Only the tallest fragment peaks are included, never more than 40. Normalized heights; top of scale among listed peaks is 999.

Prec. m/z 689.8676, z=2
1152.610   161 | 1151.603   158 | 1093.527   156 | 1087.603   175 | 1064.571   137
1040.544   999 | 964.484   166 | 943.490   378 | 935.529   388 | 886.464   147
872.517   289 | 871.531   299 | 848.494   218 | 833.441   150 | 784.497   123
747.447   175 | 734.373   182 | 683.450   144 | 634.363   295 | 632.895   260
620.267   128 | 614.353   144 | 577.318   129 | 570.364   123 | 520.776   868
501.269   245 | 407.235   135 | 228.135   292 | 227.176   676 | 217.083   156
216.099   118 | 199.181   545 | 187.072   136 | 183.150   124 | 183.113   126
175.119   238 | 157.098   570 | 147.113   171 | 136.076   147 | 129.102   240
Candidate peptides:
1) VGASESTLLNM[Oxidation]LK, secure, 99%
PTMs: oxidation on M11 | Chemical formula: C58H103N15O21S | Mass error: +2.4 ppm | Observed mass: 1377.721 Da | Order not fixed by the main ion series: V1-G2, L9-N10, M11-L12
Peak annotations:
1152.610   161 "y10+ isotope" | 1151.603   158 "y10+" | 1093.527   156 "?" | 1087.603   175 "y10-CH4SO+" | 1064.571   137 "y9+"
1040.544   999 "?" | 964.484   166 "?" | 943.490   378 "?" | 935.529   388 "y8+" | 886.464   147 "?"
872.517   289 "?" | 871.531   299 "y8-CH4SO+" | 848.494   218 "y7+" | 833.441   150 "?" | 784.497   123 "y7-CH4SO+"
747.447   175 "y6+" | 734.373   182 "?" | 683.450   144 "y6-CH4SO+" | 634.363   295 "y5+" | 632.895   260 "?"
620.267   128 "?" | 614.353   144 "?" | 577.318   129 "?" | 570.364   123 "y5-CH4SO+" | 520.776   868 "?"
501.269   245 "?" | 407.235   135 "y3+" | 228.135   292 "b3+" | 227.176   676 "?" | 217.083   156 "?"
216.099   118 "GAS internal" | 199.181   545 "?" | 187.072   136 "?" | 183.150   124 "?" | 183.113   126 "?"
175.119   238 "?" | 157.098   570 "b2+" | 147.113   171 "y1+" | 136.076   147 "?" | 129.102   240 "a2+"

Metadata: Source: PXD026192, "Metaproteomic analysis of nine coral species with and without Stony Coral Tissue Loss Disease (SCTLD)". Conditions of this sample: organism: Pseudodiploria clivosa; material: coral nubbin (tissue with skeleton). Enzyme: trypsin. Instrument of acquisition: Orbitrap Fusion Lumos.